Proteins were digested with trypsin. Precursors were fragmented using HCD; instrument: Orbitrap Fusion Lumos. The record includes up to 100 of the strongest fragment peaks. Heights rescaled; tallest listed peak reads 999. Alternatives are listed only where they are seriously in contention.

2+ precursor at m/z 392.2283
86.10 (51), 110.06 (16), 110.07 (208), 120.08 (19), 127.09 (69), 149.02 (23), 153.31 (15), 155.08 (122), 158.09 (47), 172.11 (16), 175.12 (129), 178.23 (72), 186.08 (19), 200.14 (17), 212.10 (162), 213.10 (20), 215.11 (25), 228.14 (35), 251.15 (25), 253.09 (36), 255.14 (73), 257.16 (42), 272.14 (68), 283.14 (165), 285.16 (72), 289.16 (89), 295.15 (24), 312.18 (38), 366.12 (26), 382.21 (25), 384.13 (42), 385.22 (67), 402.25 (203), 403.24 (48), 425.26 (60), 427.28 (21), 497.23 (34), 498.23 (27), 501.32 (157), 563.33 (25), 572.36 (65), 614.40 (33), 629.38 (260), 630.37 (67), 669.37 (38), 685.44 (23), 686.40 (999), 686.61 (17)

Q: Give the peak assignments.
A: 175.12 = y1 +R, 289.16 = y3 +GG, 402.25 = y4 +L, 501.32 = y5 +V, 572.36 = y6 +A, 629.38 = y7 +G, 686.40 = y8 +G, 155.08 = b2 +PG, 212.10 = b3 +G, 283.14 = b4 +A, 382.21 = b5 +V, 158.09 = y1-NH3, 215.11 = y2-NH3, 272.14 = y3-NH3, 385.22 = y4-NH3, 669.37 = y8-NH3, 127.09 = a2, 255.14 = a4, 228.14 = int. GAV, 285.16 = int. GGAV, 86.10 = Imm-L/I

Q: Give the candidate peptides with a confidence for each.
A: PGGAVLGGR
ID confidence: 99%
Runners-up: -

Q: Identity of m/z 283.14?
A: The ion observed at m/z 283.14 is b4. It represents the first 4 residues (PGGA), charge 1+.

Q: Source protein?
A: Lipoxygenase (lox, J7JU42), residues 203 to 211.